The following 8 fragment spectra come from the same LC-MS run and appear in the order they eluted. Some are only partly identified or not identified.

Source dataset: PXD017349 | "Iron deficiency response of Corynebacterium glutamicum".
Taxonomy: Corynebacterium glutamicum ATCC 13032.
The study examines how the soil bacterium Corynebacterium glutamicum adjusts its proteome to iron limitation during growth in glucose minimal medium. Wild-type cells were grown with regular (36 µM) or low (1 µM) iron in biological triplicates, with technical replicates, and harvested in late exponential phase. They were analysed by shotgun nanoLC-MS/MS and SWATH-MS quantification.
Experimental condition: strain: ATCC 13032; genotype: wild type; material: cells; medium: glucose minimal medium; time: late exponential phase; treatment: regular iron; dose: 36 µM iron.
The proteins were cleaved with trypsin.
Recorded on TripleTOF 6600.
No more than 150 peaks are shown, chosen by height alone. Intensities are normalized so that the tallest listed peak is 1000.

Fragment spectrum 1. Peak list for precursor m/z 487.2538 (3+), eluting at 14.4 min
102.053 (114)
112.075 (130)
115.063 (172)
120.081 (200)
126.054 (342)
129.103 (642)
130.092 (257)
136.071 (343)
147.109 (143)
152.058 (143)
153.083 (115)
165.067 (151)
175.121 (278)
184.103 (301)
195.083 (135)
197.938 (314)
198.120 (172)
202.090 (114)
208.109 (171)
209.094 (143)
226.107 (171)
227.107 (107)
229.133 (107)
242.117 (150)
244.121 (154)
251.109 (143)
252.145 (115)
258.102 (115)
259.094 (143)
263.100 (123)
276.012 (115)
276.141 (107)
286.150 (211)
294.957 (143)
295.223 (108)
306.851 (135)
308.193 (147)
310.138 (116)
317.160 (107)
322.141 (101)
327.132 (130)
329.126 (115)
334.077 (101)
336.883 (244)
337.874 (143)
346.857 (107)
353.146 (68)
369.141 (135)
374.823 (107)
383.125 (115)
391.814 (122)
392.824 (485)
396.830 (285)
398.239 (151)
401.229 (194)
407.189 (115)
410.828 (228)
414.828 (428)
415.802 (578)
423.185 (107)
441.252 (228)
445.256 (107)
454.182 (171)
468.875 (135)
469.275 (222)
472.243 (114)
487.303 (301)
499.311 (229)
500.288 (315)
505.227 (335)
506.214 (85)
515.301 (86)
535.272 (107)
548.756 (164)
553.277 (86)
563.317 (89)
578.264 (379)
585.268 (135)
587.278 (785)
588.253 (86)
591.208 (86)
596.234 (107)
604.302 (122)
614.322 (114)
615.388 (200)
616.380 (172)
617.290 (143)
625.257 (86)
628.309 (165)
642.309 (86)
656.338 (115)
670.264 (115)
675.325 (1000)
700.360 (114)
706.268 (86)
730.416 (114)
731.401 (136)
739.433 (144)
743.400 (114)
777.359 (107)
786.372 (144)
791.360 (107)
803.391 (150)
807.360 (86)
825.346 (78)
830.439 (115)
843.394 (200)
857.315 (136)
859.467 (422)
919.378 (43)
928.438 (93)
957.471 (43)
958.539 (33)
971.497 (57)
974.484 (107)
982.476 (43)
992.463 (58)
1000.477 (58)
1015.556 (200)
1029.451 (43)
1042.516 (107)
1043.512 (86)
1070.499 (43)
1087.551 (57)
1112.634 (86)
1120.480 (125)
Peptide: DKNSGVEDVRAAAK
Confidence: 55%
Interpreted peaks: y1-H2O 129.103; b2-NH3 227.107; b8++ 423.185; y6 615.388; y7 730.416; y8 859.467; y9 958.539; y10 1015.556

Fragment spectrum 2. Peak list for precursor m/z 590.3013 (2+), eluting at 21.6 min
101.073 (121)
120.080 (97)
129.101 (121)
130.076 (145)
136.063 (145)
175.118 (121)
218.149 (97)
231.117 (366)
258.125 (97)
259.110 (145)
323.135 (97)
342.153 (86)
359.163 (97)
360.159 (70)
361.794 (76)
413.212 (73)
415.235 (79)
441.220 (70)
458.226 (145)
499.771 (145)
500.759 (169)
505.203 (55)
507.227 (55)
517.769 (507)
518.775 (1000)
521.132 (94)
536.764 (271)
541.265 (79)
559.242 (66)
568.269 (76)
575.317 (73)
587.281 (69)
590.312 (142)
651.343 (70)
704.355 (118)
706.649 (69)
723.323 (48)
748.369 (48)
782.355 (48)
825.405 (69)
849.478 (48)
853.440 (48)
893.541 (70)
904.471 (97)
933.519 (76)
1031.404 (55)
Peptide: QFTVEQTQAK
Confidence: 80%
Interpreted peaks: a1 101.073; immonium F 120.080; y1-H2O 129.101; y2 218.149; b2-H2O 258.125; b2-NH3 259.110; b3-NH3 360.159; TVEQ internal 458.226; y9-NH3++ 517.769; y5 575.317; b5-H2O 587.281; y6 704.355; y8 904.471

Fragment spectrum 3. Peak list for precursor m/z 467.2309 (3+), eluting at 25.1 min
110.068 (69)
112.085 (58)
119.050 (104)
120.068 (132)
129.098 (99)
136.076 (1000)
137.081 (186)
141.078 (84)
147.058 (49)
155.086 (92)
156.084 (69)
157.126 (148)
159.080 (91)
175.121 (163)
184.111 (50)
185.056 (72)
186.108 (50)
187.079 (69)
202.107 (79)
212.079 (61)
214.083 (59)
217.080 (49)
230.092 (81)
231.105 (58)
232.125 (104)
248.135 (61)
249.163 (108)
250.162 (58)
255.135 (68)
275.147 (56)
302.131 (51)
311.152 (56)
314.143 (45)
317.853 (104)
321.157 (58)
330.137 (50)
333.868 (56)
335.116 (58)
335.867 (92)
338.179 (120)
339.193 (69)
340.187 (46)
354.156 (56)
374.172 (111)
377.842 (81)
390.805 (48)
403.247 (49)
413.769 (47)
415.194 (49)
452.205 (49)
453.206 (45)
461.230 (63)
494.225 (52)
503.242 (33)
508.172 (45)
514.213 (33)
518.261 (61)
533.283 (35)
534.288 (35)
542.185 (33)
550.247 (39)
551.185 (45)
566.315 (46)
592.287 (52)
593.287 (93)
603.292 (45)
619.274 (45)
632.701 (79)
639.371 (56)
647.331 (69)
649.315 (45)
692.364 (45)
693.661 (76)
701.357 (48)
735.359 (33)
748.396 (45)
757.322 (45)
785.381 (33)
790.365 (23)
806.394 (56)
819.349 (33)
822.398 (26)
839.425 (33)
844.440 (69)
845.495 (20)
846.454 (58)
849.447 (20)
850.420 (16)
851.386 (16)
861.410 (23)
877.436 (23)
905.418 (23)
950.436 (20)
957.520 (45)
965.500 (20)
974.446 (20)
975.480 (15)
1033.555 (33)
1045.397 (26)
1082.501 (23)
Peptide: unknown

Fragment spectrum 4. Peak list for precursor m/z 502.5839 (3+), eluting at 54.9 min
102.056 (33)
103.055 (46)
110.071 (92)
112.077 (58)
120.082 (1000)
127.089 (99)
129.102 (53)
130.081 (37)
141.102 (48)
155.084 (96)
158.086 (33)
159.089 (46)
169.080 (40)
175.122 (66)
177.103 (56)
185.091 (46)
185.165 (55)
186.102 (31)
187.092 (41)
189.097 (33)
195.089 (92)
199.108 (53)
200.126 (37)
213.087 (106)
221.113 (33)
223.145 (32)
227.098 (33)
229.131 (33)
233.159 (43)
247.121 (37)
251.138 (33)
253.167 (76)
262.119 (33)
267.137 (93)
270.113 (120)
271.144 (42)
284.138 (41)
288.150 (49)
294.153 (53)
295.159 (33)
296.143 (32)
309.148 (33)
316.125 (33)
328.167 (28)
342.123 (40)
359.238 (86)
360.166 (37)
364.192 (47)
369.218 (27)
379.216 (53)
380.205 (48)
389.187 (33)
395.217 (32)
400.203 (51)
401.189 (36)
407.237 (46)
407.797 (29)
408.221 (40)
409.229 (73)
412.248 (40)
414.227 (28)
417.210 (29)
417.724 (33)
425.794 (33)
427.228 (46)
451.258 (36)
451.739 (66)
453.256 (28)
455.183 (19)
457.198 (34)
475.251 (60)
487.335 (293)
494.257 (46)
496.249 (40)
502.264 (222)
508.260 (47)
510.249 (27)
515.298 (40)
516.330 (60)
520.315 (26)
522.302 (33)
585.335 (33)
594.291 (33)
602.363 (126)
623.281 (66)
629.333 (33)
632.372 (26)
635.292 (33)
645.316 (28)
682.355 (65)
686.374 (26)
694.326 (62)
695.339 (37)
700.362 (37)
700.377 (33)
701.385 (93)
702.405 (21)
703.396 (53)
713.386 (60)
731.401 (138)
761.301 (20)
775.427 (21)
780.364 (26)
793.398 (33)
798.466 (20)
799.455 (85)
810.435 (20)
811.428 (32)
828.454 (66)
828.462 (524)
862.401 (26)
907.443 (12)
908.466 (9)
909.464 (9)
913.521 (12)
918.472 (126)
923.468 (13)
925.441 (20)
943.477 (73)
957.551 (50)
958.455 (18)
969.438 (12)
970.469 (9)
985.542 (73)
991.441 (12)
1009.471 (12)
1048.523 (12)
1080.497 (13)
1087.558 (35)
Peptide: FLVHESVADEFGR
Confidence: 75%
Interpreted peaks: immonium E 102.056; immonium F 120.082; y1 175.122; y3 379.216; y4 508.260; y6 694.326; y7 793.398; y9 1009.471

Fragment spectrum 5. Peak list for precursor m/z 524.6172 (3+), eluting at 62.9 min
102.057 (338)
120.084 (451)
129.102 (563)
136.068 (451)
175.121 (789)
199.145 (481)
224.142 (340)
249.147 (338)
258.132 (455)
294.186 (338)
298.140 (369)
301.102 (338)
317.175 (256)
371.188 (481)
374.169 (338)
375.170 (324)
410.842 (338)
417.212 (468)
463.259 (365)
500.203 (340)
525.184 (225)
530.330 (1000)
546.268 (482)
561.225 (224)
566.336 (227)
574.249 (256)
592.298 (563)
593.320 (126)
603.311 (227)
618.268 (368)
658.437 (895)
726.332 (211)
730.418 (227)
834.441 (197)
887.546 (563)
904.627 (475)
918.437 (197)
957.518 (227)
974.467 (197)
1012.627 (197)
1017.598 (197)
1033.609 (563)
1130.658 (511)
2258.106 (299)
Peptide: TGPDAPFEVKIIER
Confidence: 60%
Next best: SGPEAPFEVKIIER (30%)
More than one peptide fits the precursor and some of the fragments.
Interpreted peaks (top candidate): immonium E 102.057; immonium F 120.084; y1 175.121; y4 530.330; y5 658.437; y8 1033.609; y9 1130.658

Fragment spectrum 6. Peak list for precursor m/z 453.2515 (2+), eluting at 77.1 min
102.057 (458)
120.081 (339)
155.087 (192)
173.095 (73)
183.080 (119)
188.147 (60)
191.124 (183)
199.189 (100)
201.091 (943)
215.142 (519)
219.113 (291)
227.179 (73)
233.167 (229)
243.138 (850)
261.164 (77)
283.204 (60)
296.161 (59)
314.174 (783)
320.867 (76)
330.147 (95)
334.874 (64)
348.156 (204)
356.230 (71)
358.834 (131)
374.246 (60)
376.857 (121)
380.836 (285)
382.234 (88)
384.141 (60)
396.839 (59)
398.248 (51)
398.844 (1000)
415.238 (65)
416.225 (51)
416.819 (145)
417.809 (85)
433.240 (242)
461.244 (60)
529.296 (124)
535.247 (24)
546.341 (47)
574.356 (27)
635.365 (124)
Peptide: no confident match

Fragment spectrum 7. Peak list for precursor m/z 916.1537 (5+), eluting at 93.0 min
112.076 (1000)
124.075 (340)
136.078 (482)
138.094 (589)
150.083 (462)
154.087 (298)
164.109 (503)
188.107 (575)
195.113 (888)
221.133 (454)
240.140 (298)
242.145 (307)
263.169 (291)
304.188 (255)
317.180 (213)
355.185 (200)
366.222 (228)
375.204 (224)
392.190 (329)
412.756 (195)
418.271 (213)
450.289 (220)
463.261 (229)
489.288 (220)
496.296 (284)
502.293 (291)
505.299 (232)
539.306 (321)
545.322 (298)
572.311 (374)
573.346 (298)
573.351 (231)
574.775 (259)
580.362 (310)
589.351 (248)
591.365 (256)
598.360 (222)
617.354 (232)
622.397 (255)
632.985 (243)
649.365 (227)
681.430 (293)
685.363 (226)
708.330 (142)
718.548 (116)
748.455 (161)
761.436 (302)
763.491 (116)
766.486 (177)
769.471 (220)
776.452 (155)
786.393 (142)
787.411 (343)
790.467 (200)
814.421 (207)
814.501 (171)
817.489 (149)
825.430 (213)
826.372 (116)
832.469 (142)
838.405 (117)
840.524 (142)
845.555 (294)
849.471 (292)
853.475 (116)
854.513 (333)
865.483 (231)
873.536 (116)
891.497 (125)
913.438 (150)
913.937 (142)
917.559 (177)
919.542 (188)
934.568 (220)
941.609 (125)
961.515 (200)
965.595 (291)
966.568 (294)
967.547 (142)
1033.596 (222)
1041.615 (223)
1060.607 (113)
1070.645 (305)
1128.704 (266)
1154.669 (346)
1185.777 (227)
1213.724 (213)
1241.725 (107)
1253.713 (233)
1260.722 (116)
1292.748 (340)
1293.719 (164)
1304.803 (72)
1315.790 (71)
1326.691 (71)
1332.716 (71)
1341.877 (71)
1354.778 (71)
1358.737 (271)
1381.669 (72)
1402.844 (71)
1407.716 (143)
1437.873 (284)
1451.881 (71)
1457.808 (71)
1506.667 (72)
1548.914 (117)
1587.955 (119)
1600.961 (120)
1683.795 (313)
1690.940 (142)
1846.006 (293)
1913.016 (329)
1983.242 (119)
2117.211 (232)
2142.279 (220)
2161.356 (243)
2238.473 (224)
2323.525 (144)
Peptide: not identified

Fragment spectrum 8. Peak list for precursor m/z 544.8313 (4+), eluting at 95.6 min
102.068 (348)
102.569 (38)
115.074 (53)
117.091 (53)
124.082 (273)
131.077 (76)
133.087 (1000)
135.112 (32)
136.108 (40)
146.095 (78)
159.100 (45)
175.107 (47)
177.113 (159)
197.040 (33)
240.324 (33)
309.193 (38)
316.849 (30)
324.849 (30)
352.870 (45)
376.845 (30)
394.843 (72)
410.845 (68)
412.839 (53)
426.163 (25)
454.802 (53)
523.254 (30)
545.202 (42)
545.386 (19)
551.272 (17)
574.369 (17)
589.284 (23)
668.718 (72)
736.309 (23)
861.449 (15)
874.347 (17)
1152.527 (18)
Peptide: unidentified